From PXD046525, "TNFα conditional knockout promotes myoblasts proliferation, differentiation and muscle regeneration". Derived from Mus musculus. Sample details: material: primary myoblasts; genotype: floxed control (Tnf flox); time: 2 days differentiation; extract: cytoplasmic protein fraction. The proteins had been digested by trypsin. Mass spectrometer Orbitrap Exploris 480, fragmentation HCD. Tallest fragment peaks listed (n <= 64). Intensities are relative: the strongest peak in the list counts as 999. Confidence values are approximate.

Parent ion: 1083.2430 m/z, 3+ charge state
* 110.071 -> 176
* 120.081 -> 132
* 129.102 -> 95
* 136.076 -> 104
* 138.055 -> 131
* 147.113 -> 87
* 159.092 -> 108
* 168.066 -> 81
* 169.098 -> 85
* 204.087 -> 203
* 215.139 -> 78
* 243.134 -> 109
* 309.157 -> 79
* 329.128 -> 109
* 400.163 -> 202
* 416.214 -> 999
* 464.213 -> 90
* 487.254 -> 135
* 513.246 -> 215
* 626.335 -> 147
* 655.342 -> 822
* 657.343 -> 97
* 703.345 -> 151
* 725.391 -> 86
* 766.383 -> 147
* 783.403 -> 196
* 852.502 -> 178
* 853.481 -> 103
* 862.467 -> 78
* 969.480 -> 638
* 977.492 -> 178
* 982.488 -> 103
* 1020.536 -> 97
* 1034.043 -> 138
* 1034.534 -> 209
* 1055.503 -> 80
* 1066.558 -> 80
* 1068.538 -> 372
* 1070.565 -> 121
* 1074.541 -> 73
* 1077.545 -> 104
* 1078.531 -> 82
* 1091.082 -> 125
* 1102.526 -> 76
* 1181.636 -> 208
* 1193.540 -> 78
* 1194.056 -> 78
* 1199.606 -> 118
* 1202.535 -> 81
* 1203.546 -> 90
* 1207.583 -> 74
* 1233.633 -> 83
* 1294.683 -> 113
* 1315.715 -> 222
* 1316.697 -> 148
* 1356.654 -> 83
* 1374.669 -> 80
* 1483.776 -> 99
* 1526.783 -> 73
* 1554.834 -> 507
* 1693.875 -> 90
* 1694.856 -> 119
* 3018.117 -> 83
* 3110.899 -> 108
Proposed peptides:
1. LELFVLHPPPGDPAAPAC(+57.02)ALLVWQPAAPGDK: strong, 90%
Modified residues: carbamidomethylation on C18
Theoretical neutral mass: 3246.6900 Da
Mass error: +5.3 ppm
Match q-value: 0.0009
Species: Mus musculus
Residues whose order the peaks leave open: L1-E2, L3-H7, P8-D12, P13-A15, P16-A19, P25-A26, P28-D30
Fragment matches:
mz,ion
110.071,imm H
120.081,imm F
129.102,y(1)-H2O+
147.113,y(1)+
159.092,imm W
169.098,internal-PA
215.139,a(2)+
243.134,b(2)+
329.128,internal-PAC(+57.02)
400.163,internal-APAC(+57.02)
416.214,y(4)+
464.213,internal-PPPGD
487.254,y(5)+
513.246,internal-PAC(+57.02)AL
626.335,internal-PAC(+57.02)ALL
655.342,y(7)+
766.383,y(8)-NH3+
783.403,y(8)+
852.502,b(7)+
969.480,y(9)+
977.492,b(19)++
1034.043,b(20)++
1068.538,y(10)+
1181.636,y(11)+
1315.715,b(12)+
1554.834,b(15)+
1693.875,y(16)+